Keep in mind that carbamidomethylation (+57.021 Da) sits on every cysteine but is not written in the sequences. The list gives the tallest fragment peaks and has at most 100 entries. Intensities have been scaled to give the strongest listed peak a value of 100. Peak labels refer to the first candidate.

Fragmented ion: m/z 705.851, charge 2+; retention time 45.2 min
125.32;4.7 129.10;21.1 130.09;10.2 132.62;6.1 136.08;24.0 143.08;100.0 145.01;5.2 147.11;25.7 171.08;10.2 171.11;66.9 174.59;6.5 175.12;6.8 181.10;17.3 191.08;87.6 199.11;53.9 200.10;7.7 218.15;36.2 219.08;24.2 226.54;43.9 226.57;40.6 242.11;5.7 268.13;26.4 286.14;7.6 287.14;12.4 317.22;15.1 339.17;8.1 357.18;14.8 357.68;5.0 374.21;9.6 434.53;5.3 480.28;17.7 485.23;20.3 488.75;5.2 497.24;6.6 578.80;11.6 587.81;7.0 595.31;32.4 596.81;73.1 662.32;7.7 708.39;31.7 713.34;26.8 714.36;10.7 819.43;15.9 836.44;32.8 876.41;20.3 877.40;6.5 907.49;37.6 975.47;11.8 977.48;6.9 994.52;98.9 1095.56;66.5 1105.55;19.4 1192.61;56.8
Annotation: y(1) 147.11 | y(2) 218.15 | y(3) 317.22 | y(4) 480.28 | y(5) 595.31 | y(6) 708.39 | y(7) 836.44 | y(8) 907.49 | y(9) 994.52 | y(10) 1095.56 | y(11) 1192.61 | y(11)++ 596.81 | b(2) 219.08 | y(1)-H2O 129.10 | y(1)-NH3 130.09 | y(7)-NH3 819.43 | y(9)-NH3 977.48 | y(9)-H2O++ 488.75 | y(11)-H2O++ 587.81 | a(2) 191.08 | internal VA 171.11 | internal PT-H2O 181.10 | internal PT 199.11 | internal AQ 200.10 | internal PTS-H2O 268.13 | internal PTS 286.14 | internal SAQ 287.14 | internal QID 357.18 | internal PTSAQ 485.23 | imm. Y 136.08
Putative peptide: SMPTSAQIDYVAK
Certainty: secure
Modifications: none
Monoisotopic mass: 1409.6861 Da
Intensity explained: 72%
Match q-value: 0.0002
Order taken from the database: S1-M2

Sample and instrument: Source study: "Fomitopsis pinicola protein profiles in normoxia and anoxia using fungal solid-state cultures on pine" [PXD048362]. Biological source: Fomitopsis pinicola. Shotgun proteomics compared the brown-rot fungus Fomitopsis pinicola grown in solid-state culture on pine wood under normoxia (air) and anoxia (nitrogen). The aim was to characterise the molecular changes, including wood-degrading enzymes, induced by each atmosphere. Proteolytic enzyme: trypsin. Instrument for these spectra: Orbitrap Exploris 480.